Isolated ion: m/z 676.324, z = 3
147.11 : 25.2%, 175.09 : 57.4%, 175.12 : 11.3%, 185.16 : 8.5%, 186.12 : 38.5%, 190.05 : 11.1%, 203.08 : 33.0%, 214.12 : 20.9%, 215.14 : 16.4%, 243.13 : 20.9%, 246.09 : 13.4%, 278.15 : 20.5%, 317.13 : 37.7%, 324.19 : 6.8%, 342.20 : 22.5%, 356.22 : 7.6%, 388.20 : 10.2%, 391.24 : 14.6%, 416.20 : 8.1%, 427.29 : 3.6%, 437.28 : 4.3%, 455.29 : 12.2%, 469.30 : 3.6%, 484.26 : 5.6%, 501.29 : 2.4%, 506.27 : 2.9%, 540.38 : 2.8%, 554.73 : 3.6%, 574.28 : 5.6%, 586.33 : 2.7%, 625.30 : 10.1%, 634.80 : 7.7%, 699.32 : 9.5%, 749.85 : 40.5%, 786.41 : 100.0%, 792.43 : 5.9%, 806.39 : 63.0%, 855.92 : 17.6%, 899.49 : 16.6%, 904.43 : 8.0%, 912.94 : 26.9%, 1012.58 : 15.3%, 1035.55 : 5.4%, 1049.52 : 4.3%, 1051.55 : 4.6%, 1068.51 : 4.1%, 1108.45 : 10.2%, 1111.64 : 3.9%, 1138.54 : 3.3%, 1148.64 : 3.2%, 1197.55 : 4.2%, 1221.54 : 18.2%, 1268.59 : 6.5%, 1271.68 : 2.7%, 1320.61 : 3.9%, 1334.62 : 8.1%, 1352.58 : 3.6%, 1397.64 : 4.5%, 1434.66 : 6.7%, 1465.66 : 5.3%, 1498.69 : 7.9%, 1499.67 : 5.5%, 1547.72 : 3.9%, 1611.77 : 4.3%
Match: AMNVLTEAEERYNDLMK, secure, 99%
Calculated mass: 2025.9500 Da
Explained intensity: 57%
Bonds covered: 12 of 16
Protein: Structural maintenance of chromosomes protein 2 (Smc2, Q8CG48)
Protein's organism: Mus musculus
Stretches of unproven order: A1-M2, E10-N13
Ion assignments: 147.11 is y1; 175.09 is a2; 186.12 is internal NV-28; 203.08 is b2; 214.12 is internal NV; 215.14 is internal LT; 246.09 is internal MN; 278.15 is y2; 317.13 is b3; 388.20 is a4; 391.24 is y3; 416.20 is b4; 506.27 is y4; 634.80 is y10^2+; 699.32 is y11^2+; 749.85 is y12^2+; 806.39 is y13^2+; 855.92 is y14^2+; 904.43 is y15-17^2+; 912.94 is y15^2+; 1068.51 is y8; 1197.55 is y9; 1268.59 is y10; 1397.64 is y11; 1498.69 is y12; 1611.77 is y13

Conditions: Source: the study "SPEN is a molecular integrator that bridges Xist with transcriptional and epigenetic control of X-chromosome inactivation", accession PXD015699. Species sampled: Mus musculus. The study asks how the Xist-binding protein SPEN mediates gene silencing during X-chromosome loss of activity in mouse embryos and embryonic stem cells. Proteomics after GFP-trap pull-down from nuclear extracts was used to identify protein partners of SPEN's SPOC domain. enzyme=trypsin. The fragmentation method was HCD, and the measurements were made on Q Exactive HF-X.